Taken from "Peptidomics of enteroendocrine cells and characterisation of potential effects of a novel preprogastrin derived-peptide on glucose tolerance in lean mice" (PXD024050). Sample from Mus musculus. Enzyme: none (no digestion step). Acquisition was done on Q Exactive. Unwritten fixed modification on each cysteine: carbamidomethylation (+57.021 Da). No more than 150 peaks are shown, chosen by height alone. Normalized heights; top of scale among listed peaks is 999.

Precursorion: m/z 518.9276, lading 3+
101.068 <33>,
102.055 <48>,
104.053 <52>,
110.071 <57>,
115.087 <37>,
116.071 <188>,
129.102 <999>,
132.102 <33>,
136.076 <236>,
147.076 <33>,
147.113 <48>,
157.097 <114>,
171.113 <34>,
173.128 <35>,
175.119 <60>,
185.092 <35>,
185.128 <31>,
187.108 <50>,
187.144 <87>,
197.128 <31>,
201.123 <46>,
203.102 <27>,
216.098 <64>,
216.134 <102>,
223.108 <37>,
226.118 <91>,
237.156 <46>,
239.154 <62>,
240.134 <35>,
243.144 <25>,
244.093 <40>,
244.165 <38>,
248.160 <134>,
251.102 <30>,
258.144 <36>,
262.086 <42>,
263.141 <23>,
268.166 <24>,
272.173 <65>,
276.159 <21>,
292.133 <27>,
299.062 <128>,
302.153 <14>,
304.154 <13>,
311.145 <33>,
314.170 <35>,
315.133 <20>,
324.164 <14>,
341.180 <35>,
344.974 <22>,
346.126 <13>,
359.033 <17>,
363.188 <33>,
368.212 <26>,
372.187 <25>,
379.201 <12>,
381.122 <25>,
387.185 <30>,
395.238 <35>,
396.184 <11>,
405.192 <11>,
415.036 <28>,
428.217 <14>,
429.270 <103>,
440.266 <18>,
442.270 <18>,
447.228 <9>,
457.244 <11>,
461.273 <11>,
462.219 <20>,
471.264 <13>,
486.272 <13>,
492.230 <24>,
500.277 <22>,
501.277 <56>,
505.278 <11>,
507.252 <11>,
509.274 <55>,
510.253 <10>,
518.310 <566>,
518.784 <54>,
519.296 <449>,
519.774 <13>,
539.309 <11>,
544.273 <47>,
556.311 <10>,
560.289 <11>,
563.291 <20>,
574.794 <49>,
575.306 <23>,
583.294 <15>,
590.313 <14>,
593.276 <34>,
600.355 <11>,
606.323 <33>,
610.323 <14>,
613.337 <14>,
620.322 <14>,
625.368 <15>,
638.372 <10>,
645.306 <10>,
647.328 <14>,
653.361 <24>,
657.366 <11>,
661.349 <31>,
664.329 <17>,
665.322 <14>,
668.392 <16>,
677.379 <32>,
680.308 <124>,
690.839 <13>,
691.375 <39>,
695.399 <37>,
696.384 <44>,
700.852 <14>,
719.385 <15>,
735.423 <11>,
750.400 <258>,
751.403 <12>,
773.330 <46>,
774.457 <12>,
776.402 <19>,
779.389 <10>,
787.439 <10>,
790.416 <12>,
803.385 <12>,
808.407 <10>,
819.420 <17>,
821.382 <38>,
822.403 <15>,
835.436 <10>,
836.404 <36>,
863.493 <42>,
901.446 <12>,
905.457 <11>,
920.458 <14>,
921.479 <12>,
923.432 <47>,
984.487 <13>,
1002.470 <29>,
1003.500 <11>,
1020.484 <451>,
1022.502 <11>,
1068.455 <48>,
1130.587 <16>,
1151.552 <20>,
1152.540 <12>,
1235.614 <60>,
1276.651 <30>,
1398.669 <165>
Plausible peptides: {"GVYSKPSGVSTEDTK": "high"}
Modified residues: none; Elemental formula: C66H107N17O26; Mass error: +2.3 ppm; From protein: Mitotic interactor and substrate of PLK1 (Misp, Q9D279); Location: 410-424; Observed mass: 1553.761 Da; Order not fixed by the main ion series: G1-V2
Peaks accounted for:
147.113 → y1
248.160 → y2
363.188 → y3
492.230 → y4
593.276 → y5
680.308 → y6
836.404 → y8
923.432 → y9
462.219 → y9++
1020.484 → y10
574.794 → y11++
1235.614 → y12
1398.669 → y13
157.097 → b2
776.402 → b8
116.071 → y2-NH3++
1002.470 → y10-H2O
690.839 → y13-H2O++
302.153 → b3-H2O
645.306 → b13-H2O++
129.102 → a2
185.092 → PS internal
187.108 → VS internal
216.134 → SK internal
223.108 → YS-CO internal
251.102 → YS internal
263.141 → VY internal
341.180 → PSGV internal
346.126 → TED internal
428.217 → PSGVS internal
102.055 → Imm-E
136.076 → Imm-Y